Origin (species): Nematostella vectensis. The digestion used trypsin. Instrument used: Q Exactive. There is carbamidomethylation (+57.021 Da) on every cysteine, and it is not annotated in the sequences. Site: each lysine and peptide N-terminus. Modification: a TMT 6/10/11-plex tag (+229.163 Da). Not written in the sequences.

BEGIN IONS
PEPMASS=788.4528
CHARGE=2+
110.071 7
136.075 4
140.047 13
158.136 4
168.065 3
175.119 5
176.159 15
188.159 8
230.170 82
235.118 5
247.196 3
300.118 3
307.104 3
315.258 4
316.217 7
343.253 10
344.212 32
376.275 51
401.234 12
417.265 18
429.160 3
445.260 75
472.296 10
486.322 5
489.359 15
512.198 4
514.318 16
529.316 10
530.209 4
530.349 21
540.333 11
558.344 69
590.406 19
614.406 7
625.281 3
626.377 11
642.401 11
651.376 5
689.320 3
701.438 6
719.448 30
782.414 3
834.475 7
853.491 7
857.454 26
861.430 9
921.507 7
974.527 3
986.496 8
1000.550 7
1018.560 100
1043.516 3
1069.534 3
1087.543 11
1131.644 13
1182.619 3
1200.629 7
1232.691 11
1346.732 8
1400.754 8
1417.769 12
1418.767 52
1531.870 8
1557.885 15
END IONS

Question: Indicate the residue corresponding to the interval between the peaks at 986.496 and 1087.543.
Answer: Spacing 101.047 -> threonine (T), residue mass 101.048.

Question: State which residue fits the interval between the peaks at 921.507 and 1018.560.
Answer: Between the peaks lies a gap of 97.053, matching proline (P), for which the residue mass is 97.053.

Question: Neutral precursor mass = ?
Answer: That works out to 1574.891 Da: (m/z − 1.00728) × 2.

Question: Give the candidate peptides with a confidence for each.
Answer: NTLPSDETIK
Assignment confidence: 99%
Other contenders: none found

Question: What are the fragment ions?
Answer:
230.170	whole tag
300.118	internal-PSD
316.217	a_1
344.212	b_1
376.275	y_1
417.265	a_2
429.160	internal-PSDE
445.260	b_2
489.359	y_2
530.209	internal-PSDET
530.349	a_3
540.333	b_3-H2O
558.344	b_3
590.406	y_3
701.438	y_4-H2O
719.448	y_4
834.475	y_5
857.454	b_6
921.507	y_6
986.496	b_7
1000.550	y_7-H2O
1018.560	y_7
1069.534	b_8-H2O
1087.543	b_8
1131.644	y_8
1182.619	b_9-H2O
1200.629	b_9
1232.691	y_9

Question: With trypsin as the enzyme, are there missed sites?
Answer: No site was missed.